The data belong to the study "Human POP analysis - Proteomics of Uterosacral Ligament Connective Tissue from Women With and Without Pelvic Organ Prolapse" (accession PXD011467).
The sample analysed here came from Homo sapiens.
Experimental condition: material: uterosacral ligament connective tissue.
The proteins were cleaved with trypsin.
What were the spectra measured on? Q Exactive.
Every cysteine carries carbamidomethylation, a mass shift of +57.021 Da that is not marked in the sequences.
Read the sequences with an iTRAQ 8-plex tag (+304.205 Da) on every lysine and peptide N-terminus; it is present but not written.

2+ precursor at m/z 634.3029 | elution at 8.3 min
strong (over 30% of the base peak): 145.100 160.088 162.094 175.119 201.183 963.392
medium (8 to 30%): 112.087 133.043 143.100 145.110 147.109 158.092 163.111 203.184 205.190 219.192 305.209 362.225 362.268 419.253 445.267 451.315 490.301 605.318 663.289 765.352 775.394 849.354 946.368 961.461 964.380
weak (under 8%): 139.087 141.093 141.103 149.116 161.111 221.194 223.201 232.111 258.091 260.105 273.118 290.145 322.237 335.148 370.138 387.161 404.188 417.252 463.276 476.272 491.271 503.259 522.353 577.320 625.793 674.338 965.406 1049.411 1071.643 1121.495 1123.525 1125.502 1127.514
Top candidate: NGECVNDR (99%)
Chemical formula: C42[13C]7H82N17[15N]O19S
Calculated monoisotopic mass: 1266.5930 Da
Mass error: -1.3 ppm
Matched intensity: 24%
Bonds covered: 7 of 7
Source protein: Fibrillin-1 (FBN1, P35555)
Precursor neutral mass: 1266.591 Da
Order taken from the database: none
Interpreted peaks: y1 at 175.119, b1 at 419.253, b3 at 605.318, y7 at 849.354, y5 at 663.289, immonium C(cam) at 133.043, y1-NH3 at 158.092, b4 at 765.352, immonium R-NH3 at 112.087, b2 at 476.272, precursor-NH3²⁺ at 625.793, y3-NH3 at 387.161, y4 at 503.259, y2 at 290.145, y2-NH3 at 273.118, y3 at 404.188, a3 at 577.320